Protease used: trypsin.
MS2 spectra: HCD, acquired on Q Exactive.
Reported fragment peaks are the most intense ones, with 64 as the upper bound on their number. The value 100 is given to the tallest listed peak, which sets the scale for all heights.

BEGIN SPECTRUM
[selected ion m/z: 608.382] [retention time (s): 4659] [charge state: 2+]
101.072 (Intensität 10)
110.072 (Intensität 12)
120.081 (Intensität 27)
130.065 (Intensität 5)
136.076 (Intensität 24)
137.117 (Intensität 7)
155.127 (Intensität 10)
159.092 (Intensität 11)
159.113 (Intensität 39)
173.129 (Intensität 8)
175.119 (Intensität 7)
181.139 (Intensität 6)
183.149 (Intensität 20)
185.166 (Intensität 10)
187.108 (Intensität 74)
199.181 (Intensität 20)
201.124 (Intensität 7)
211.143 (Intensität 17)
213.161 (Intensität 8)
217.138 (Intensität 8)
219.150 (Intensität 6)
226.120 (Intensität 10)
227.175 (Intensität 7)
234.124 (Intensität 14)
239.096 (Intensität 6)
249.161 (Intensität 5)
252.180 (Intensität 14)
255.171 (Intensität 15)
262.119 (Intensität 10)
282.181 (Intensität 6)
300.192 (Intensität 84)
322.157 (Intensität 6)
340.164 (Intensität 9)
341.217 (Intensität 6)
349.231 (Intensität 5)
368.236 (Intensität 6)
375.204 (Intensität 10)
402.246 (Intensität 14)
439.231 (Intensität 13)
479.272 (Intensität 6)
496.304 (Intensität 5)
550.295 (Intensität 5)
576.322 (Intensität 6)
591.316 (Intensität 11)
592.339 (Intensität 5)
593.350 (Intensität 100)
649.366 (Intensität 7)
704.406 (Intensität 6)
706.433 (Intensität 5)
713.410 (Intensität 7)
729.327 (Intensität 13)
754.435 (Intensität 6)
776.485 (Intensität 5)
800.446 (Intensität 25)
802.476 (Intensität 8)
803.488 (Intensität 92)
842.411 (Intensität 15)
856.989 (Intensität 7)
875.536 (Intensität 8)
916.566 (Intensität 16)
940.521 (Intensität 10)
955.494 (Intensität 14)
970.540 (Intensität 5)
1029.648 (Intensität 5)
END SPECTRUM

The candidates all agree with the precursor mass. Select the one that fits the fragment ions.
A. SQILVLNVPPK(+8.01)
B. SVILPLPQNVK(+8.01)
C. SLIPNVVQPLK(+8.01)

Select B (SVILPLPQNVK(+8.01)).

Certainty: 0.99
Matched peaks: 593.35 = y5; 803.49 = y7; 300.19 = b3; 187.11 = b2; 159.11 = a2; 199.18 = int IL-CO; 183.15 = int LP-CO; 211.14 = int LP; 916.57 = y8; 402.25 = y7^2; 439.23 = int PQNV; 226.12 = int PQ; 185.17 = int VI-CO; 101.07 = Q immonium; 155.13 = y1; 340.16 = int PQN; 213.16 = int VI; 137.12 = y1-H2O; 227.18 = int IL; 649.37 = int PLPQNV; 368.24 = y3; 282.18 = b3-H2O; 576.32 = y5-NH3; 479.27 = y4-NH3; 496.30 = y4; 550.30 = int PLPQN; 706.43 = y6; 1029.65 = y9